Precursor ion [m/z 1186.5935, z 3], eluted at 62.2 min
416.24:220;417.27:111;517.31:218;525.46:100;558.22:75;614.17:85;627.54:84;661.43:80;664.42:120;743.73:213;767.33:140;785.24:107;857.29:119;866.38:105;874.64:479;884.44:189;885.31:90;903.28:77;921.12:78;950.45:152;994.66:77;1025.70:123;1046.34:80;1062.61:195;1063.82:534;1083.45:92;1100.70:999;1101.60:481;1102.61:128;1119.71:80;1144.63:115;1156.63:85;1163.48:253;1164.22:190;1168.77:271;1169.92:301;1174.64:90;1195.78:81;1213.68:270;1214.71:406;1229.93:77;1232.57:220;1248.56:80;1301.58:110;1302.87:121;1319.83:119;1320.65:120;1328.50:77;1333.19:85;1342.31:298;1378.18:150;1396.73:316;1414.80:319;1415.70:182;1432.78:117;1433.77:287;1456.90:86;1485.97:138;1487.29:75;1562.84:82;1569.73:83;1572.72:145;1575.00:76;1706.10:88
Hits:
1. EYQHSGTVC[Carbamidomethyl]GISLPEGLQ[Deamidated]DGSKLPEPIFTPATK	85%
Modifications: carbamidomethylation on C9 and deamidation on Q18
Formula: C157H245N39O53S
Theoretical neutral mass: 3556.7396 Da
Precursor mass error: +5.4 ppm
Intensity explained: 48%
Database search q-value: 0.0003
Observed mass: 3556.759 Da
Ion assignments:
416.24:220 [y4];417.27:111 [unassigned];517.31:218 [y5];525.46:100 [unassigned];558.22:75 [b4];614.17:85 [unassigned];627.54:84 [unassigned];661.43:80 [unassigned];664.42:120 [y6];743.73:213 [y14(2+)];767.33:140 [unassigned];785.24:107 [unassigned];857.29:119 [unassigned];866.38:105 [unassigned];874.64:479 [y8];884.44:189 [b8-H2O];885.31:90 [b8-H2O iso1];903.28:77 [unassigned];921.12:78 [unassigned];950.45:152 [y18(2+)];994.66:77 [unassigned];1025.70:123 [unassigned];1046.34:80 [unassigned];1062.61:195 [unassigned];1063.82:534 [y20(2+)];1083.45:92 [unassigned];1100.70:999 [y10];1101.60:481 [y10 iso1];1102.61:128 [unassigned];1119.71:80 [unassigned];1144.63:115 [unassigned];1156.63:85 [unassigned];1163.48:253 [unassigned];1164.22:190 [unassigned];1168.77:271 [unassigned];1169.92:301 [unassigned];1174.64:90 [unassigned];1195.78:81 [y11-H2O];1213.68:270 [y11];1214.71:406 [unassigned];1229.93:77 [b23(2+)];1232.57:220 [b11];1248.56:80 [y24(2+)];1301.58:110 [b12-H2O];1302.87:121 [unassigned];1319.83:119 [y25-H2O(2+)];1320.65:120 [unassigned];1328.50:77 [y25(2+)];1333.19:85 [unassigned];1342.31:298 [unassigned];1378.18:150 [y26(2+)];1396.73:316 [unassigned];1414.80:319 [unassigned];1415.70:182 [unassigned];1432.78:117 [b13];1433.77:287 [unassigned];1456.90:86 [unassigned];1485.97:138 [y14];1487.29:75 [unassigned];1562.84:82 [b29-H2O(2+)];1569.73:83 [y30(2+)];1572.72:145 [unassigned];1575.00:76 [unassigned];1706.10:88 [unassigned]

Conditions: Source organism: Cutibacterium granulosum DSM 20700. Protein digestion was performed with trypsin. Fragmentation by CID; spectra measured on Orbitrap Fusion Lumos. Fragment m/z values are accurate only to about 0.5.